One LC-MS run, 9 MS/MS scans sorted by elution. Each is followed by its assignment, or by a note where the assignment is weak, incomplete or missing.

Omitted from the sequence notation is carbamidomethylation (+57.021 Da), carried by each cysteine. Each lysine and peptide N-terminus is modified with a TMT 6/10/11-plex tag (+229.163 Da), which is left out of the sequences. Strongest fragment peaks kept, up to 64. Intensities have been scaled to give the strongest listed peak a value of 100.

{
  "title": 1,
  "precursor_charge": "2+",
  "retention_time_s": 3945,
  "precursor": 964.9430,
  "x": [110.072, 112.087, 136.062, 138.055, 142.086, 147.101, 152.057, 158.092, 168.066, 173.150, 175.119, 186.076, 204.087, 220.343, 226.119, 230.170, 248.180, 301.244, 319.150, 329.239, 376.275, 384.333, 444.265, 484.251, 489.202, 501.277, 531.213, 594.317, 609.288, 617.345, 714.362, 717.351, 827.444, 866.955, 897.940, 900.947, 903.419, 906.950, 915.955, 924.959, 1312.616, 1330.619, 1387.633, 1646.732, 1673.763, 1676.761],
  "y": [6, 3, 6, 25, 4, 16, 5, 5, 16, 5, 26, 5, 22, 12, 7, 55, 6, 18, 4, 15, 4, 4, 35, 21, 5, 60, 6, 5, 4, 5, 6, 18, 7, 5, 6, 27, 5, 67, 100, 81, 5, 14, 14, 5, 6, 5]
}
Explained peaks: 915.955 (p-H3PO4++), 501.277 (y4), 230.170 (tag ion), 444.265 (b2), 175.119 (y1), 484.251 (y4-NH3), 301.244 (a1), 717.351 (y6), 329.239 (b1), 1387.633 (y13-H3PO4), 1330.619 (b11-H3PO4), 226.119 (PQ internal), 827.444 (b6-H3PO4), 714.362 (b5-H3PO4), 158.092 (y1-NH3), 903.419 (y8), 112.087 (imm R-NH3)
Call: VDNSS[Phospho]LTGESEPQTR
Assignment confidence: low, 50%
Runners-up: VDNS[Phospho]SLTGESEPQTR (low, 40%); VDNSSLT[Phospho]GESEPQTR (very low, 5%)
The doubt is over which residue is modified.

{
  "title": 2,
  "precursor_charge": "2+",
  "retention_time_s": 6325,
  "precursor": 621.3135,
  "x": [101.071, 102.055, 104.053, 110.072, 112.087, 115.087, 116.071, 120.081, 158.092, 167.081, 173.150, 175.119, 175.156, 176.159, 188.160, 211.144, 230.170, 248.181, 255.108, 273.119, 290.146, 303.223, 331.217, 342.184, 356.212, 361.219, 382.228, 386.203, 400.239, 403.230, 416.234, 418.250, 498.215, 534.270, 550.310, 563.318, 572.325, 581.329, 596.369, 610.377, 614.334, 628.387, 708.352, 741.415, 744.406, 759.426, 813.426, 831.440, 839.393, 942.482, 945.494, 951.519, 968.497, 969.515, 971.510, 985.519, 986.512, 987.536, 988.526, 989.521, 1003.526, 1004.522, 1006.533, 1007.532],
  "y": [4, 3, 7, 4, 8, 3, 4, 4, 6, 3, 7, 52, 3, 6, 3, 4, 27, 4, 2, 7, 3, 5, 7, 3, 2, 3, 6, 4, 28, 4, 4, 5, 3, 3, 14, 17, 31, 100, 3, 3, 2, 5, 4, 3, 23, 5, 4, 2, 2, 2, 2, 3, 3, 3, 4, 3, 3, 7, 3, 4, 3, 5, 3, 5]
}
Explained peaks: 175.119 (y1), 572.325 (p-H3PO4++), 400.239 (b2-H3PO4), 230.170 (tag ion), 744.406 (y6), 112.087 (imm R-NH3), 331.217 (b1), 104.053 (imm M), 273.119 (y2-NH3), 158.092 (y1-NH3), 303.223 (a1), 708.352 (b4), 813.426 (y7-H3PO4), 403.230 (y3), 386.203 (y3-NH3), 534.270 (y4), 498.215 (b2), 290.146 (y2), 342.184 (PLM internal), 610.377 (b4-H3PO4), 741.415 (b5-H3PO4), 839.393 (b5)
Call: TS[Phospho]PLMLDR
Assignment confidence: high, 98%
Calculated monoisotopic mass: 1240.6090 Da | Bond coverage: 6 of 7 | Source protein: Serine/arginine repetitive matrix protein 2 (Srrm2, Q8BTI8) | Residues whose order the peaks leave open: P3-L4

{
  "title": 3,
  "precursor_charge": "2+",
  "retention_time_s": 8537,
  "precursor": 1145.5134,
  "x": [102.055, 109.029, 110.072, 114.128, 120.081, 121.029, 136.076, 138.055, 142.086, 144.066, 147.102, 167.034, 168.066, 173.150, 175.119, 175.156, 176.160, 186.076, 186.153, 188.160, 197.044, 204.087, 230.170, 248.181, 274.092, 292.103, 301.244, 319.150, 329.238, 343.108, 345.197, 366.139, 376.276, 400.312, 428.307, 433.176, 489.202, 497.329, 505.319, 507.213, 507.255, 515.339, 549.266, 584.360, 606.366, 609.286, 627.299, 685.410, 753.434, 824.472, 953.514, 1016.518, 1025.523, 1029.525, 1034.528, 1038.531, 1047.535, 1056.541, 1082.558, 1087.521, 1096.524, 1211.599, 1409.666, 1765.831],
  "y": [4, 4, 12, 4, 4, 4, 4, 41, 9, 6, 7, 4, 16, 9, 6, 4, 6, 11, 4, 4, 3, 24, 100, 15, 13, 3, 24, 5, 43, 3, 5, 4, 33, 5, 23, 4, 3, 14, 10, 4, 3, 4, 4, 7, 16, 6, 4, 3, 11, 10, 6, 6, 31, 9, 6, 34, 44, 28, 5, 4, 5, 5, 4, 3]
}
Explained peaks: 230.170 (tag ion), 329.238 (b1), 376.276 (y1), 301.244 (a1), 428.307 (b2), 606.366 (y3), 497.329 (b3-H2O), 753.434 (y4), 505.319 (y2), 824.472 (y5), 584.360 (b4-H3PO4), 953.514 (y6), 1082.558 (y7), 1096.524 (p-H3PO4++), 1211.599 (y8), 400.312 (a2), 102.055 (imm E), 515.339 (b3), 1409.666 (y10-H3PO4), 120.081 (imm F), 685.410 (b5-H3PO4)
Call: VVSS[Phospho]TS[Phospho]EEEEAFTEK
Assignment confidence: low, 60%
Runners-up: VVS[Phospho]STS[Phospho]EEEEAFTEK (very low, 20%); VVSST[Phospho]S[Phospho]EEEEAFTEK (very low, 15%)
The doubt is over which residue is modified.
Source protein: Oxidation resistance protein 1 (Oxr1, Q4KMM3)

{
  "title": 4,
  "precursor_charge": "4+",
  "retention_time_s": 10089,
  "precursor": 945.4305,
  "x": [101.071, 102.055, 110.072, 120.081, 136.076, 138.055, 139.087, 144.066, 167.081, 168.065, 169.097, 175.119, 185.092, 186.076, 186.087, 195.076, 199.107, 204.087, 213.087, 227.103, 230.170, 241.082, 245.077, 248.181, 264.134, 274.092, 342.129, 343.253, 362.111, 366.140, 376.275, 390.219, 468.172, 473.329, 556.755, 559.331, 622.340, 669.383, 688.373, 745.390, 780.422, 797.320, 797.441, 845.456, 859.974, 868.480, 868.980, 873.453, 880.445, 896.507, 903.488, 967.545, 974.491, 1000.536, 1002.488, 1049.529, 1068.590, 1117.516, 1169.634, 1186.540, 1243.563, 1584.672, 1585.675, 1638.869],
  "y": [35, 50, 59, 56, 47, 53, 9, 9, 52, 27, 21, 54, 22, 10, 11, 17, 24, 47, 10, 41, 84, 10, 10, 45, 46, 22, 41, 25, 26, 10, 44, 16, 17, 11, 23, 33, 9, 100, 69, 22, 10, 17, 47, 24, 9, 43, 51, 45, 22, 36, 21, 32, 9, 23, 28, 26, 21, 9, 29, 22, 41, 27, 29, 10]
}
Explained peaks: 669.383 (y5), 230.170 (tag ion), 688.373 (b4), 110.072 (imm H), 120.081 (imm F), 175.119 (y1), 868.980 (y16++ iso1), 102.055 (imm E), 797.441 (y6), 873.453 (b6), 868.480 (y16++), 1243.563 (b10-H3PO4), 342.129 (PED internal), 227.103 (PE internal), 896.507 (y7), 101.071 (imm Q), 559.331 (b3), 967.545 (y8), 1585.675 (b13-H3PO4 iso1), 1169.634 (y10), 1002.488 (b7), 1584.672 (b13-H3PO4), 362.111 (PPS[Phospho] internal), 343.253 (b1), 845.456 (a6), 199.107 (PT internal), 185.092 (DP-CO internal), 745.390 (b5), 1186.540 (b9-H3PO4), 1068.590 (y9), 186.087 (GQ internal), 780.422 (y6-NH3), 1638.869 (y15), 213.087 (DP internal), 245.077 (ED internal), 1117.516 (b8), 974.491 (a7), 859.974 (y16-NH3++)
Call: LSEEGQEDS[Phospho]GPEDPPS[Phospho]PPTGTLTTAVQPFHLR
Assignment confidence: high, 98%
Calculated monoisotopic mass: 3777.7015 Da | Bond coverage: 16 of 31 | Source protein: U5 small nuclear ribonucleoprotein TSSC4 (Tssc4, Q9JHE7) | Residues whose order the peaks leave open: S2-E3, S9-S16, P18-L22, P28-L31

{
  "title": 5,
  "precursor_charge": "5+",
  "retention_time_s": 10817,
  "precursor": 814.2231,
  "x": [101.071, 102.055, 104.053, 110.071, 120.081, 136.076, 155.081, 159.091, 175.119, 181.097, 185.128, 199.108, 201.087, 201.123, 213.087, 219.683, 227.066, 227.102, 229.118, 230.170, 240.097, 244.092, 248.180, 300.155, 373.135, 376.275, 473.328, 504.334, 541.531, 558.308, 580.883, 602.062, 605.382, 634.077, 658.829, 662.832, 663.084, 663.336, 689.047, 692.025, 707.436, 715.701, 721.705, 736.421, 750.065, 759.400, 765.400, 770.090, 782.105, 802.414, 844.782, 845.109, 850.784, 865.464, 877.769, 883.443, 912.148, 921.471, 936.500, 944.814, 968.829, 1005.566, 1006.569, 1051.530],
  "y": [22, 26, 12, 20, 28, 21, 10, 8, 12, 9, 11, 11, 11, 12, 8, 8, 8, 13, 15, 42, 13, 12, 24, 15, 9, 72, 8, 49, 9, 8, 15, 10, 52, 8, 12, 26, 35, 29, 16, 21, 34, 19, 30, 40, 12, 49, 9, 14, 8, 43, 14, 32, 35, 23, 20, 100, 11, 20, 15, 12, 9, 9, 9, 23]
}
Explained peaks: 883.443 (b18+++), 376.275 (y1), 605.382 (y3), 759.400 (b15+++), 504.334 (y2), 802.414 (b16+++), 230.170 (tag ion), 736.421 (y4), 707.436 (b7-H3PO4++), 845.109 (b17+++), 721.705 (b14+++), 102.055 (imm E), 1051.530 (y7), 865.464 (y5), 101.071 (imm Q), 110.071 (imm H), 229.118 (DL internal), 580.883 (b4++), 936.500 (y6), 300.155 (DLA internal), 227.102 (EP internal), 201.123 (DL-CO internal), 944.814 (b20+++), 244.092 (QD internal), 104.053 (imm M), 185.128 (AI internal), 201.087 (AE internal), 199.108 (EP-CO internal), 373.135 (EQD internal), 213.087 (PD internal)
Call: KKSEPSS[Phospho]PDHGSSAIEQDLAALDAEMTQK
Assignment confidence: medium, 80%
Runners-up: KKSEPS[Phospho]SPDHGSSAIEQDLAALDAEMTQK (very low, 15%)
The doubt is over which residue is modified.

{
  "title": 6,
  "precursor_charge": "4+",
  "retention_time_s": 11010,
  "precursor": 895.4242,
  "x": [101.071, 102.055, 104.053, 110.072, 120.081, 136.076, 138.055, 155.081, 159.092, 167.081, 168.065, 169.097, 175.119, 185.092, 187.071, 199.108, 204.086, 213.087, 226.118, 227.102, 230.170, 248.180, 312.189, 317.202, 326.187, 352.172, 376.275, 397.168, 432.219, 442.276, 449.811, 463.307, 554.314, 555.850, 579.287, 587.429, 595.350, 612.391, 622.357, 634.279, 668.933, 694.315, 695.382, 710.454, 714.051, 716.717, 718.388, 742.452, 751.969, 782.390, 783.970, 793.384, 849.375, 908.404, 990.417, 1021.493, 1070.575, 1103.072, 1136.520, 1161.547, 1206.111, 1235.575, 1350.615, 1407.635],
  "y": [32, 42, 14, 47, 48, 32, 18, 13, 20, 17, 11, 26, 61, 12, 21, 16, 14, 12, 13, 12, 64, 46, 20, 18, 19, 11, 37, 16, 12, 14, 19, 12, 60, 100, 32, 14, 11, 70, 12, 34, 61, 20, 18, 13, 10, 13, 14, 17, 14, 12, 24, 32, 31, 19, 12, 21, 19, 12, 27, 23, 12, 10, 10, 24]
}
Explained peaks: 555.850 (b6++), 612.391 (b7++), 230.170 (tag ion), 175.119 (y1), 668.933 (b8++), 120.081 (imm F), 579.287 (y5), 101.071 (imm Q), 793.384 (y7), 1136.520 (y10), 1407.635 (y13), 783.970 (b10-H3PO4++), 1021.493 (y9), 187.071 (AD internal), 312.189 (PIT internal), 694.315 (y6), 449.811 (b4++), 908.404 (y8), 742.452 (b9++), 199.108 (TP internal), 104.053 (imm M), 587.429 (b1), 213.087 (PD internal), 185.092 (PD-CO internal), 432.219 (y4), 1350.615 (y12)
Call: KPITPDLLM[Oxidation]T[Phospho]PS[Phospho]DQGDVDLDVDFAADR
Assignment confidence: high, 99%
Calculated monoisotopic mass: 3577.6706 Da | Bond coverage: 16 of 26 | Source protein: Sodium-dependent proline transporter (Slc6a7, Q6PGE7) | Residues whose order the peaks leave open: P2-T4, P5-D6, T10-Q14, D16-V17, A24-D26

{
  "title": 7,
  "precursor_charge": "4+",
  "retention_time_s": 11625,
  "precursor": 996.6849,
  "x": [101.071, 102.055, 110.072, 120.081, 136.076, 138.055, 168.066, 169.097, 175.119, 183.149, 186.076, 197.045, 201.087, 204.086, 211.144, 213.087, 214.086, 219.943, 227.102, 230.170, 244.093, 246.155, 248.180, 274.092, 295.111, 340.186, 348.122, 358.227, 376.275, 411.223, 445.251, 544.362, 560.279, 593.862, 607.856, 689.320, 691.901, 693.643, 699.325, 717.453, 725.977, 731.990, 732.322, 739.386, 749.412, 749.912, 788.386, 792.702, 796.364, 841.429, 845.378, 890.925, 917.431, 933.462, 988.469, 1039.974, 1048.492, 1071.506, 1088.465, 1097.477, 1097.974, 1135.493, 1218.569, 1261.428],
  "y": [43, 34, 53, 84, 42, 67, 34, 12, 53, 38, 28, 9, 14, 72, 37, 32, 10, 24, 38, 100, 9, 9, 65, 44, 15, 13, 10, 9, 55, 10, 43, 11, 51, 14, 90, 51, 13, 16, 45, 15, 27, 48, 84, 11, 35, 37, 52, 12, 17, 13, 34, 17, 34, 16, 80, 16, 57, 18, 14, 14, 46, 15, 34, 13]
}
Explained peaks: 230.170 (tag ion), 607.856 (b6++), 120.081 (imm F), 988.469 (y9), 175.119 (y1), 110.072 (imm H), 788.386 (y7), 560.279 (y5), 689.320 (y6), 445.251 (y4), 101.071 (imm Q), 749.912 (b9++ iso1), 749.412 (b9++), 1218.569 (y11-CH4SO), 102.055 (imm E), 917.431 (y8), 1071.506 (y10-CH4SO), 1039.974 (b14-H3PO4++), 1135.493 (y10), 1097.477 (b15-H3PO4++), 340.186 (PLE internal), 841.429 (b11-H3PO4++), 691.901 (b8++), 411.223 (PLEA internal), 348.122 (M[Oxidation]AE internal), 246.155 (y2), 358.227 (b1)
Call: QQFHSKPADS[Phospho]DS[Phospho]DDDPLEAFM[Oxidation]AEVEDQAAR
Assignment confidence: high, 98%
Calculated monoisotopic mass: 3982.7011 Da | Bond coverage: 13 of 29 | Source protein: ATP-dependent RNA helicase DDX42 (Ddx42, Q810A7) | Residues whose order the peaks leave open: Q2-K6, P7-A8, S10-F20, Q27-A28

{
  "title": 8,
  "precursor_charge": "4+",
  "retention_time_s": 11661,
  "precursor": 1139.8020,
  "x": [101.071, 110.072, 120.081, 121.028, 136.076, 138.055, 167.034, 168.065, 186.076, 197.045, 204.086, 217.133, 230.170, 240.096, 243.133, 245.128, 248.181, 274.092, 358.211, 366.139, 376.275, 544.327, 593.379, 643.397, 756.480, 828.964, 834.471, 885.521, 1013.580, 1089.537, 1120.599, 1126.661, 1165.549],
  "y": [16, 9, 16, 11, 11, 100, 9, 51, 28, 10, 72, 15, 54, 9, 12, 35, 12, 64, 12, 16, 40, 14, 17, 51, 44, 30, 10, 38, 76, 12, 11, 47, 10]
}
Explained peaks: 1013.580 (b8), 230.170 (tag ion), 643.397 (b5), 1126.661 (b9), 756.480 (b6), 376.275 (y1), 885.521 (b7), 828.964 (y10++), 101.071 (imm Q), 120.081 (imm F), 544.327 (b4), 358.211 (IPF internal), 110.072 (imm H)
Call: LGGSVLEQIPFLQNCEDEDS[Phospho]DEDDELDSVQHKK
Assignment confidence: medium, 75%
Runners-up: LGGSVLEQIPFLQNCEDEDSDEDDELDS[Phospho]VQHKK (very low, 10%)
The doubt is over which residue is modified.
Source protein: Striatin-4 (Strn4, P58404)

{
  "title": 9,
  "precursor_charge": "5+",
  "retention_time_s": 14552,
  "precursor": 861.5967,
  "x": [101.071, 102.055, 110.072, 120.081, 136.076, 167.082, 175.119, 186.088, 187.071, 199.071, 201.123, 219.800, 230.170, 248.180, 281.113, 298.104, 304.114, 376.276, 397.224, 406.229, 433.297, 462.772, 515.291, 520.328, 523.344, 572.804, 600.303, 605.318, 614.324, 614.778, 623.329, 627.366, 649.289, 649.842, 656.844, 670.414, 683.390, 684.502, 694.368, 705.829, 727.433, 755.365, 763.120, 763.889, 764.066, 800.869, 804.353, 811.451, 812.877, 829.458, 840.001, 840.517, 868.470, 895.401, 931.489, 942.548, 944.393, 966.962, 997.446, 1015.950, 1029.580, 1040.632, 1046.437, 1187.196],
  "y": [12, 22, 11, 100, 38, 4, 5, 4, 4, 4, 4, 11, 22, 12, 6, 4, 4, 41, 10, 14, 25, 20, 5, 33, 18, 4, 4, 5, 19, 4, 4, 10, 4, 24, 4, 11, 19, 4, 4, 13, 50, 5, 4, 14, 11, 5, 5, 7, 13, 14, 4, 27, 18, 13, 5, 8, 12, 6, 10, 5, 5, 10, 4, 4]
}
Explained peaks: 120.081 (imm F), 376.276 (y1), 136.076 (imm Y), 520.328 (y3), 433.297 (y2), 230.170 (tag ion), 102.055 (imm E), 683.390 (y4), 868.470 (y6), 406.229 (y5++), 705.829 (b8-H3PO4++), 812.877 (b10-H3PO4++), 101.071 (imm Q), 397.224 (y5-H2O++), 811.451 (y5), 755.365 (b9-H3PO4++), 1015.950 (b14-H3PO4++), 804.353 (b9++), 649.289 (b7-H3PO4++), 614.778 (b6++), 187.071 (GE internal), 186.088 (GQ internal)
Call: KEDS[Phospho]DDS[Phospho]LVDYGEGVNGQFNEDGSFIGQYSGK
Assignment confidence: fairly high, 90%
Calculated monoisotopic mass: 4302.9128 Da | Bond coverage: 8 of 31 | Source protein: Neuronal cell adhesion molecule (Nrcam, Q810U4) | Residues whose order the peaks leave open: K1-D6, S7-V9, D10-I26

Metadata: Source organism: Mus musculus. The sample: method: TMT labelled, phosphopeptide enrichment, LC-MS/MS. Proteins were proteolysed with trypsin. Ion dissociation was performed by HCD.